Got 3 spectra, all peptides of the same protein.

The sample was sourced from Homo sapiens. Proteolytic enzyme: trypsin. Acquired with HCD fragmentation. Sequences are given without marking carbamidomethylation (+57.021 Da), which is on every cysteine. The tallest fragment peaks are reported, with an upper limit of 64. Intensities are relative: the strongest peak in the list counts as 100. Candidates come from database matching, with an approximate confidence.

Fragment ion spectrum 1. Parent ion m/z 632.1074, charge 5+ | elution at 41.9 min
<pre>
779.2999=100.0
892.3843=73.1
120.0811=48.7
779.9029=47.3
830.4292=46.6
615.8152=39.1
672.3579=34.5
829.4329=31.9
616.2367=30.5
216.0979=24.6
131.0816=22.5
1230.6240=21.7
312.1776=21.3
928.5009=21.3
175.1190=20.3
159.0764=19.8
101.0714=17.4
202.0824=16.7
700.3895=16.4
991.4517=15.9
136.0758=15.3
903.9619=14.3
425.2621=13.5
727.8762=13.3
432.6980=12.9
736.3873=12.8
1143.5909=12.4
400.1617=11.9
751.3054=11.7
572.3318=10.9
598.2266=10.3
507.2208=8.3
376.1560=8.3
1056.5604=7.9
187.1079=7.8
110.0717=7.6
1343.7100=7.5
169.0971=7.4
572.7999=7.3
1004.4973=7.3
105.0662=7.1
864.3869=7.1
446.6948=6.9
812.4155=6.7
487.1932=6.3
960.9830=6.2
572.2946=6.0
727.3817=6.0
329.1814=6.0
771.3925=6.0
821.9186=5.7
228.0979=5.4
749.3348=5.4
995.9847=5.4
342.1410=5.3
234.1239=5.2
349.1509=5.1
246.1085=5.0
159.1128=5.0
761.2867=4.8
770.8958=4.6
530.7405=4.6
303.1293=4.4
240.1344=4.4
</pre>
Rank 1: DFHSEYIVSASNFTSQLSSQVEQFLHR, probability 99%
Peak assignments:
* 779.30 = b6
* 892.38 = b7
* 120.08 = imm(F)
* 779.90 = y13++
* 830.43 = y14++
* 615.82 = y10++
* 672.36 = y11++
* 829.43 = y6
* 616.24 = b5
* 216.10 = int(SQ)
* 131.08 = int(SA-CO)
* 1230.62 = y10
* 312.18 = y2
* 928.50 = y7
* 175.12 = y1
* 159.08 = int(SA)
* 101.07 = imm(Q)
* 202.08 = int(SN)
* 700.39 = y5
* 991.45 = b8
* 136.08 = imm(Y)
* 903.96 = y15++
* 425.26 = y3
* 727.88 = y12-NH3++
* 736.39 = y12++
* 1143.59 = y9
* 400.16 = b3
* 751.31 = a6
* 572.33 = y4
* 598.23 = b5-H2O
* 1056.56 = y8
* 187.11 = int(VS)
* 110.07 = imm(H)
* 1343.71 = y11
* 169.10 = int(VS-H2O)
* 572.80 = y9++ M+1
* 1004.50 = y17++
* 864.39 = a7
* 446.69 = b7++
* 487.19 = b4
* 960.98 = y16++
* 572.29 = y9++
* 727.38 = y12-H2O++
* 329.18 = int(SQL)
* 771.39 = y13-NH3++
* 821.92 = y14-NH3++
* 228.10 = int(SAS-H2O)
* 749.33 = b13++
* 995.98 = y17-NH3++
* 349.15 = int(SNF)
* 246.11 = int(SAS)
* 159.11 = int(VS-CO)
* 761.29 = b6-H2O
* 770.90 = y13-H2O++
* 530.74 = b9-H2O++
* 303.13 = int(SSQ)

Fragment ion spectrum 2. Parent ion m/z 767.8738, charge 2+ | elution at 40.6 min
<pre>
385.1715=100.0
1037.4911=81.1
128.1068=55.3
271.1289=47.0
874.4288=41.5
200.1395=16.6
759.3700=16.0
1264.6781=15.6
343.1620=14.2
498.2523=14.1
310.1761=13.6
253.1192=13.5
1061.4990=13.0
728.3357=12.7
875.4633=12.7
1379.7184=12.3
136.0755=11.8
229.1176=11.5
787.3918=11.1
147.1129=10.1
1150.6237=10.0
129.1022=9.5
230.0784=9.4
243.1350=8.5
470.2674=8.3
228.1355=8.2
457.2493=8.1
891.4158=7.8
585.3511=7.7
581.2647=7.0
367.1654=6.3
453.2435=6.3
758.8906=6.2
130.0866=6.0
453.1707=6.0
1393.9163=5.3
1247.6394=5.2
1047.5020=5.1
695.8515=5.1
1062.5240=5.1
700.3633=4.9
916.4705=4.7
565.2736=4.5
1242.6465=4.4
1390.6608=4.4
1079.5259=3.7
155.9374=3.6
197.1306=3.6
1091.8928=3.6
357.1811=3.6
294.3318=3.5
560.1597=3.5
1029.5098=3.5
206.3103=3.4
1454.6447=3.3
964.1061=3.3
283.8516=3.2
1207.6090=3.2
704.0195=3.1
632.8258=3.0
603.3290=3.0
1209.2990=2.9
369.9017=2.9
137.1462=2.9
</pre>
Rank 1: (ac)-LDNIYSSDKFYK, probability 99%
Peak assignments:
* 385.17 = b3
* 1037.49 = y8
* 128.11 = a1
* 271.13 = b2
* 874.43 = y7
* 200.14 = int(NI-CO)
* 759.37 = precursor-NH3++
* 343.16 = int(DNI)
* 498.25 = b4
* 310.18 = y2
* 253.12 = b2-H2O
* 1061.50 = b9-NH3
* 136.08 = imm(Y)
* 787.39 = y6
* 147.11 = y1
* 129.10 = y1-H2O
* 230.08 = int(DN)
* 243.14 = a2
* 228.14 = int(NI)
* 457.25 = y3
* 585.35 = y4
* 367.17 = b3-H2O
* 130.09 = y1-NH3
* 700.36 = y5
* 357.18 = a3
* 632.83 = y10++

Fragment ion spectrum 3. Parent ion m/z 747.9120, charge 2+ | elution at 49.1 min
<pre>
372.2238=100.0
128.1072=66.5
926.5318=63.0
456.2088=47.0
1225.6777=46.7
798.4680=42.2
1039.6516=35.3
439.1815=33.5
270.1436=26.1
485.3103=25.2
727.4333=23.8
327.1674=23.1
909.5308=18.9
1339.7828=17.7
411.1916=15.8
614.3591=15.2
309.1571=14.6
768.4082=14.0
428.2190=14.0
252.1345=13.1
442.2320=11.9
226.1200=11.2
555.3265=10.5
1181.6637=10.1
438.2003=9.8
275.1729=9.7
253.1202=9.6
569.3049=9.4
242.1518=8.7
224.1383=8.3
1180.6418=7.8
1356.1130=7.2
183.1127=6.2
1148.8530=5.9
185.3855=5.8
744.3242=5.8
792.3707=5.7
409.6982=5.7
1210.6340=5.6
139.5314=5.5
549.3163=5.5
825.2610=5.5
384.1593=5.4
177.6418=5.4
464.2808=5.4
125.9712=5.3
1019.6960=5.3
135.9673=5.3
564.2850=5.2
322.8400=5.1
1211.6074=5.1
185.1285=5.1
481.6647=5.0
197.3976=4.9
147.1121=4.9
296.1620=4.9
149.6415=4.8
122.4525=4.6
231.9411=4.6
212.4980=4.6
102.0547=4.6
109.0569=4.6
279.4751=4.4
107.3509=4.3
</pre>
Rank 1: (ac)-LNGEIQALELPQK, probability 99%
Peak assignments:
* 372.22 = y3
* 128.11 = a1
* 926.53 = y8
* 456.21 = b4
* 1225.68 = y11
* 798.47 = y7
* 439.18 = b4-NH3
* 270.14 = b2
* 485.31 = y4
* 727.43 = y6
* 327.17 = b3
* 614.36 = y5
* 309.16 = b3-H2O
* 252.13 = b2-H2O
* 442.23 = int(EIQA)
* 226.12 = int(PQ)
* 438.20 = b4-H2O
* 275.17 = y2
* 253.12 = b2-NH3
* 242.15 = a2
* 185.13 = int(AL)
* 147.11 = y1
* 102.05 = imm(E)

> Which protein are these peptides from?
Apolipoprotein B-100 (APOB, P04114).